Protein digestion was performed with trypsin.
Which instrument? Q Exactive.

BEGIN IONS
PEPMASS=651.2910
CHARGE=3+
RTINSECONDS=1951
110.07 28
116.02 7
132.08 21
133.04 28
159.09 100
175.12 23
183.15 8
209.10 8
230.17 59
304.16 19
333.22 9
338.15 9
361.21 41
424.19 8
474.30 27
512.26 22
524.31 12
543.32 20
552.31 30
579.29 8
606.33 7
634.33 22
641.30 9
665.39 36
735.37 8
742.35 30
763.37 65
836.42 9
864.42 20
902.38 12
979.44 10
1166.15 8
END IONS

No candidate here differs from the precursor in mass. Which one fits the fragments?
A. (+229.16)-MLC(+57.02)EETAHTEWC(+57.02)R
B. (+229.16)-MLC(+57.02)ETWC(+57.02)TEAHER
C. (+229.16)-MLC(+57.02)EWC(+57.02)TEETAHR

(+229.16)-MLC(+57.02)ETWC(+57.02)TEAHER, listed as B. A count of matched b and y ions gives 5 for A, 11 for B and 6 for C.

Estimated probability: 99%
Fragment annotation: y1 175.12, y2 304.16, y4 512.26, y5 641.30, y6 742.35, y7 902.38, b1 361.21, b2 474.30, b3 634.33, b4 763.37, b5 864.42, y3-NH3 424.19, a1 333.22, a3 606.33, a4 735.37, a5 836.42, int. AH 209.10, int. EAH 338.15, Imm-H 110.07, Imm-C(cam) 133.04, Imm-W 159.09, intact tag 230.17
Apparently also in the isolation window: (+229.16)-HGGAIPIVPTSDFQER [z=3] - b4 552.31, y4 579.29, b5 665.39, y8 979.44